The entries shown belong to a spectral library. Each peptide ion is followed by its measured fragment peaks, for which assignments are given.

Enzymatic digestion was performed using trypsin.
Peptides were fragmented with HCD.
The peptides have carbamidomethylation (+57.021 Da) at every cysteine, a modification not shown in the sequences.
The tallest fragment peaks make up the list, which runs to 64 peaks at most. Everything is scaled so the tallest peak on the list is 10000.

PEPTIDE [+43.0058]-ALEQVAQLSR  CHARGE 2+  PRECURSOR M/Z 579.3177
574.3303:10000 y5;801.4571:7734 y7;673.3987:6577 y6;930.4995:4993 y8;228.1340:3936 b2
503.2933:2942 y4;357.1766:2859 b3;827.4041:2825;688.3639:2773;714.3199:2377
262.1508:2264 y2;375.2347:1953 y3;243.1337:1764 internal LE;371.1923:1517 internal LEQ;258.1082:1453 internal EQ
639.8376:1383;178.3203:1368;175.1187:1263 y1;485.2354:1226 b4;784.4312:1212 y7-NH3
155.0814:1144;157.1334:1118;240.0977:1111 internal EQ-H2O;1043.5836:1064 y9;584.3040:1044 b5
459.2456:1032;1108.5614:1011;912.4892:991 y8-H2O;185.1283:969;129.1021:894
392.2271:892 y7-H2O++;200.1391:840 a2;452.2503:812;440.2139:804;115.0502:711 b1
686.3254:694;136.0756:675;120.0807:640;339.1663:633 b3-H2O;913.4783:633 y8-NH3
400.2082:630;554.7853:630;215.1388:620 internal LE-CO;865.4771:580;442.2293:573
936.5146:545;799.4093:534;468.7605:522;314.1708:518;143.1178:497
147.1126:491;410.2031:466;110.0712:463;374.2031:439;551.2557:435
557.3036:428 y5-NH3;895.4623:419;940.4861:418;611.3268:387;693.4291:387
783.4469:368 y7-H2O;727.3730:362;178.3137:345;953.5789:345
Certainty: 85%